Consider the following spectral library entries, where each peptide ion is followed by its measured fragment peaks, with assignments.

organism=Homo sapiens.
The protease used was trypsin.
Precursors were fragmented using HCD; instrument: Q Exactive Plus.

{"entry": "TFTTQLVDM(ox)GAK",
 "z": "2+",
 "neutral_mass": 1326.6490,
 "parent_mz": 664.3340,
 "msms": [[147.113, 640, "y1"], [151.139, 302], [157.098, 342], [171.076, 501], [173.092, 293], [173.129, 1016], [175.108, 461, "internal-TT-CO"], [176.108, 425], [185.092, 852, "internal-TT-H2O"], [187.145, 592], [189.087, 379], [197.129, 370], [200.140, 333, "y2-H2O"], [201.069, 381], [201.124, 1060, "y2-NH3"], [203.103, 449, "internal-TT"], [215.139, 344], [221.129, 10000, "a2"], [230.114, 809, "internal-TQ"], [242.114, 781], [249.092, 297], [249.123, 3630, "b2"], [260.125, 626], [275.172, 601, "y3"], [313.153, 798, "internal-TTQ-H2O"], [331.161, 1199, "internal-TTQ"], [343.200, 393, "internal-TQL"], [350.171, 562, "b3"], [358.209, 926, "y4-CH4SO"], [415.198, 346], [422.208, 1207, "y4"], [430.222, 468, "y8-H2O++"], [433.208, 511, "b4-H2O"], [444.246, 457, "internal-TTQL"], [473.235, 884, "y5-CH4SO"], [522.262, 369], [537.235, 1498, "y5"], [572.305, 1393, "y6-CH4SO"], [596.348, 1315], [636.304, 1829, "y6"], [655.324, 311, "p-H2O++"], [655.841, 332], [685.388, 1470, "y7-CH4SO"], [695.416, 503], [749.388, 2324, "y7"], [796.446, 1320], [802.387, 293], [813.450, 499, "y8-CH4SO"], [859.426, 321], [860.416, 709, "y8-NH3"], [877.448, 1011, "y8"], [883.494, 2021], [914.494, 1169, "y9-CH4SO"], [952.554, 303], [978.493, 1876, "y9"], [979.510, 801], [981.565, 870], [996.587, 961], [997.568, 503], [998.540, 324], [1015.543, 2024, "y10-CH4SO"], [1067.616, 308], [1079.540, 1987, "y10"], [1087.513, 418]]}
Confidence in the match: near certain

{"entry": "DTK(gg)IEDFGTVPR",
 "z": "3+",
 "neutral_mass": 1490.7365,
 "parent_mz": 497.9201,
 "msms": [[151.139, 1227], [155.127, 737], [158.092, 751, "y1-NH3"], [170.061, 1313], [171.113, 881], [173.093, 1206], [173.129, 3728, "internal-TV-CO"], [175.119, 1895, "y1"], [187.144, 839], [189.088, 2106, "a2"], [199.071, 785, "b2-H2O"], [201.069, 1320], [201.124, 1398, "internal-TV"], [213.073, 1068], [217.081, 1234, "b2"], [233.136, 765], [233.166, 3484], [235.107, 1648], [250.014, 972], [252.180, 839], [255.144, 2629, "y2-NH3"], [256.153, 1221, "y5-H2O++"], [261.160, 738], [272.172, 5298, "y2"], [274.013, 1313], [290.114, 907], [293.111, 1372], [300.030, 790], [307.116, 2213], [323.156, 768], [344.092, 1439], [355.052, 741], [369.226, 2720], [371.241, 1796, "y3"], [388.638, 1240], [408.083, 873], [426.090, 1328], [431.156, 753], [434.776, 892], [441.207, 1653, "b3-H2O"], [459.219, 2008, "b3"], [472.289, 4336, "y4"], [482.309, 1793], [488.229, 1088], [511.299, 2405, "y5-H2O"], [529.310, 10000, "y5"], [567.317, 1002], [597.336, 1077], [600.301, 741, "internal-K(gg)IED"], [676.383, 1685, "y6"], [685.469, 721], [705.196, 760], [732.360, 1194], [733.355, 2100], [736.373, 1655], [746.418, 715], [773.398, 752, "y7-H2O"], [791.410, 1729, "y7"], [793.442, 730], [795.417, 740], [825.395, 2930], [846.442, 841], [902.439, 768, "y8-H2O"], [920.453, 811, "y8"]]}
Confidence in the match: near certain

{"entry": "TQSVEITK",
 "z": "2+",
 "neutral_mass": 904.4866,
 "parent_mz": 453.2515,
 "msms": [[101.071, 831, "immonium Q"], [102.055, 840, "immonium E"], [119.082, 10000], [129.066, 583], [129.102, 2245, "y1-H2O"], [130.087, 838, "y1-NH3"], [140.071, 386], [141.066, 580], [147.113, 2102, "y1"], [159.113, 828, "internal-SV-CO"], [169.061, 704], [178.050, 420], [185.165, 1018], [186.088, 719], [187.108, 1610, "internal-SV"], [187.144, 935, "internal-IT-CO"], [195.076, 2791], [201.123, 458, "internal-VE-CO"], [202.119, 746, "a2"], [203.103, 426], [212.103, 746, "b2-H2O"], [213.087, 612, "b2-NH3"], [213.160, 328], [215.139, 865, "internal-IT"], [229.118, 669, "internal-VE"], [230.114, 4565, "b2"], [230.149, 614, "y2-H2O"], [242.158, 328], [243.134, 314, "internal-EI"], [248.161, 4399, "y2"], [252.135, 306], [252.180, 630], [270.109, 308], [298.140, 392, "internal-SVE-H2O"], [299.137, 355, "b3-H2O"], [316.151, 3799, "internal-SVE"], [319.161, 486], [326.172, 322], [361.245, 2065, "y3"], [393.722, 1654, "y7-H2O++"], [401.237, 326], [405.203, 344], [414.211, 2510], [420.270, 396], [425.216, 335], [427.175, 555], [429.233, 860, "internal-SVEI"], [444.243, 410, "p-H2O++"], [444.742, 447, "p-NH3++"], [467.177, 442], [472.276, 553, "y4-H2O"], [490.287, 2228, "y4"], [530.283, 593], [589.356, 1434, "y5"], [658.377, 323, "y6-H2O"], [674.310, 327], [676.388, 9463, "y6"], [691.324, 377], [692.324, 943], [719.418, 377], [721.437, 393], [787.420, 2549, "y7-NH3"], [791.392, 473], [804.441, 594, "y7"]]}
Confidence in the match: near certain

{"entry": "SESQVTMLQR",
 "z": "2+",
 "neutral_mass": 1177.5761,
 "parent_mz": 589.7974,
 "msms": [[126.055, 615], [129.102, 633], [131.118, 1433], [133.127, 1536], [134.112, 872], [136.076, 785], [147.113, 516], [151.138, 2771], [154.050, 809], [171.076, 1554], [175.119, 1573, "y1"], [181.061, 791], [185.092, 553], [187.144, 2332], [189.087, 5024, "a2"], [190.053, 577], [197.128, 2556], [199.072, 667, "b2-H2O"], [201.124, 557], [215.139, 797], [216.098, 3625], [217.082, 5479, "b2"], [222.175, 1709], [225.124, 1069], [242.150, 2546], [244.093, 981], [286.150, 610, "y2-NH3"], [303.177, 898, "y2"], [304.115, 660, "b3"], [310.213, 828], [338.208, 1978], [355.235, 858], [357.178, 511], [383.715, 1399], [411.733, 2451], [412.227, 1991], [414.162, 986, "b4-H2O"], [416.264, 1332, "y3"], [418.231, 2255], [419.234, 3997], [429.237, 974, "y7-H2O++"], [459.759, 2117], [468.338, 2419], [477.281, 1180], [491.237, 864], [532.320, 823], [547.307, 1869, "y4"], [562.283, 696], [579.372, 733], [597.382, 2673], [598.378, 1083], [648.350, 10000, "y5"], [673.316, 515], [694.398, 536], [712.407, 9922], [747.417, 6494, "y6"], [769.385, 598], [805.443, 630], [822.454, 1392], [823.442, 5562], [840.465, 4888], [858.448, 820, "y7-NH3"], [875.478, 1615, "y7"], [962.511, 5078, "y8"]]}
Confidence in the match: near certain